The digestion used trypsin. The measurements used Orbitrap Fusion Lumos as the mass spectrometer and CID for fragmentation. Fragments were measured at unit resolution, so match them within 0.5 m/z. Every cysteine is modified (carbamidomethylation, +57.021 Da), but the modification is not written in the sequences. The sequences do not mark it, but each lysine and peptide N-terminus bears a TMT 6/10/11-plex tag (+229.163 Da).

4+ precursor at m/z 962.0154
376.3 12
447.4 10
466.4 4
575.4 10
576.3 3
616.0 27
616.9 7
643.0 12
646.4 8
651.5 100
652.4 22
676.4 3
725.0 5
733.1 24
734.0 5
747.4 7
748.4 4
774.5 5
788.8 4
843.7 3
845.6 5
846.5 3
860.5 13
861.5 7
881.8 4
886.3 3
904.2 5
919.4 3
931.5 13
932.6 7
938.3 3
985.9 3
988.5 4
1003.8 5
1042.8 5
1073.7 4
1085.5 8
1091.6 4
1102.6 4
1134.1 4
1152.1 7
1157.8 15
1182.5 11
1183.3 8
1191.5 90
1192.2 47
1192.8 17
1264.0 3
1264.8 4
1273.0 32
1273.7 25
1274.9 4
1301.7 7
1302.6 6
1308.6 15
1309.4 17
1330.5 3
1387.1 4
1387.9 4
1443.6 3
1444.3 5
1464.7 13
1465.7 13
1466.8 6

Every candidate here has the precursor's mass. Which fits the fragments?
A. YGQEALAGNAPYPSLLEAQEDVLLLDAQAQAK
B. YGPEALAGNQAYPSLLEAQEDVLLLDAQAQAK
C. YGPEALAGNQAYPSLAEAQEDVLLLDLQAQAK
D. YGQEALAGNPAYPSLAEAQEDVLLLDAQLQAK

Pick B, YGPEALAGNQAYPSLLEAQEDVLLLDAQAQAK. Ion matches (b and y): 14 for A, 21 for B, 17 for C and 9 for D.

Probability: 99%
Matched peaks: 376.3 y1 | 447.4 y2 | 575.4 y3 | 576.3 y3 iso1 | 616.0 b10++ | 646.4 y4 | 651.5 b11++ | 676.4 b4 | 733.1 b12++ | 747.4 b5 | 748.4 b5 iso1 | 774.5 y5 | 845.6 y6 | 846.5 y6 iso1 | 860.5 b6 | 861.5 b6 iso1 | 931.5 b7 | 932.6 b7 iso1 | 988.5 b8 | 1042.8 y17++ | 1073.7 y8 | 1085.5 b9-NH3 | 1102.6 b9 | 1157.8 b20-H2O++ | 1191.5 y20++ | 1273.0 y21++ | 1273.7 b22++ | 1301.7 b11 | 1302.6 b11 iso1 | 1308.6 y22++ | 1464.7 b12 | 1465.7 b12 iso1